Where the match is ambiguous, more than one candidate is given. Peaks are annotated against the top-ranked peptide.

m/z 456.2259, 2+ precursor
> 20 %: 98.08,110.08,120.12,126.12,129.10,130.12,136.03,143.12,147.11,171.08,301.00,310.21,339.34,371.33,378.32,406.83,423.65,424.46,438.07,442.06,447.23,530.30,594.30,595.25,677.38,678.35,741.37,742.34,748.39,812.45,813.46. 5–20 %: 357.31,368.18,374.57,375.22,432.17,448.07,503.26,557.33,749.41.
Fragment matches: {"406.83": "y6++", "143.12": "a2", "120.12": "Imm-F", "741.37": "y5", "812.45": "y6", "371.33": "y5++", "171.08": "b2", "129.10": "y1-H2O", "147.11": "y1", "310.21": "y2", "110.08": "Imm-H", "594.30": "y4", "813.46": "y6 13C", "742.34": "y5 13C", "136.03": "Imm-Y"}
Candidate: VAFM[Oxidation]HYK
ID confidence: 0.99
Modified residues: oxidation on M4
Formula: C43H62N10O10S
Error: +0.2 ppm
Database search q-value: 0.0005
Organism: Ruminiclostridium cellulolyticum
Neutral mass: 910.437 Da

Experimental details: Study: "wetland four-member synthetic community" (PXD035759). Sample details: organism: Ruminiclostridium cellulolyticum + Desulfovibrio vulgaris + Methanospirillum hungatei + Methanosaeta concilii; strain: H10 + Hildenborough + JF-1 + GP6; material: cells (quad-culture cell pellet); medium: modified VM medium with 10 g/L cellulose. Digestion protease: trypsin. MS instrument: LTQ Orbitrap Elite | fragmentation: HCD. Fragment m/z values are accurate only to about 0.5.